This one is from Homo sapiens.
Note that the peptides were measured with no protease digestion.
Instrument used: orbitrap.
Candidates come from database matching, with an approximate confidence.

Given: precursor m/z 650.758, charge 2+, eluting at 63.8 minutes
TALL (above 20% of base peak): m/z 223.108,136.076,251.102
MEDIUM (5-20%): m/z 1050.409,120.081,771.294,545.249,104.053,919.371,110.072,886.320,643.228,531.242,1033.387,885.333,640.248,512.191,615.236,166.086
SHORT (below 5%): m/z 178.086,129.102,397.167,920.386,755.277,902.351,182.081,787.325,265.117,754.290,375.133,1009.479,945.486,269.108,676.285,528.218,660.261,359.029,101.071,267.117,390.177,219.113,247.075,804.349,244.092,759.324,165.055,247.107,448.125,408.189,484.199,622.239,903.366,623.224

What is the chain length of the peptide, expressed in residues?
A total of 10 residues.

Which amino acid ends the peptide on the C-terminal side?
Phenylalanine (F).

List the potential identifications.
SYMDQMHQNF, probability 99%

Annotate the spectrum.
imm. Q: 101.071
imm. M: 104.053
imm. H: 110.072
imm. F: 120.081
imm. Y: 136.076
y1: 166.086
a2: 223.108
internal-DQ: 244.092
internal-MD: 247.075
b2: 251.102
internal-MH: 269.108
internal-MDQ: 375.133
y3-H2O: 390.177
internal-QMH: 397.167
y3: 408.189
internal-DQMH: 512.191
y4-NH3: 528.218
y4: 545.249
y5: 676.285
y6-NH3: 787.325
y6: 804.349
y7-NH3: 902.351
y7: 919.371
y8-NH3: 1033.387
y8: 1050.409